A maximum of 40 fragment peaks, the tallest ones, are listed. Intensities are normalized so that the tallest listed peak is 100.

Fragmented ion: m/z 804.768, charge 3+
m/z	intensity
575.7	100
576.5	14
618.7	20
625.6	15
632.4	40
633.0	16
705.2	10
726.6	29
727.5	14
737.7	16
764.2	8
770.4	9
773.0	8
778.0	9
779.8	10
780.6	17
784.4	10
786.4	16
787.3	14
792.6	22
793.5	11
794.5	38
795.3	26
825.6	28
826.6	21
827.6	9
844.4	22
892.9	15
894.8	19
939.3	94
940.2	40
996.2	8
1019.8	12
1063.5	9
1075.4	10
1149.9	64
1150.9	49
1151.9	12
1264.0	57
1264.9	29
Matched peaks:
y5: 625.6
y6 +T: 726.6
y7 +V: 825.6
y10 +PNL: 1149.9
b12: 1264.0
b16(2+): 844.4
b17(2+) +T: 894.8
b19(2+) +SY: 1019.8
b20(2+) +S: 1063.5
y10(2+) or b11(2+): 575.7
y6+i: 727.5
b12+i: 1264.9
Proposed peptides:
* FLEEHGLPGGLLPNLVTSYSLR (prob. 90%)
Modifications: none | Elemental formula: C111H174N28O32 | Monoisotopic mass: 2411.2849 Da | Cleavages seen: 6 of 21 | Order not fixed by the main ion series: F1-L12, P13-L15, S18-Y19, L21-R22

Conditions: The sample material stems from Selaginella moellendorffii. Recorded for this sample: run type: fraction series; material: green tissue; extract: native protein extract, size exclusion chromatography; fraction: SEC fraction 20. For digestion, trypsin was used. Data were collected on Orbitrap Fusion Lumos. Fragments were measured at unit resolution, so match them within 0.5 m/z.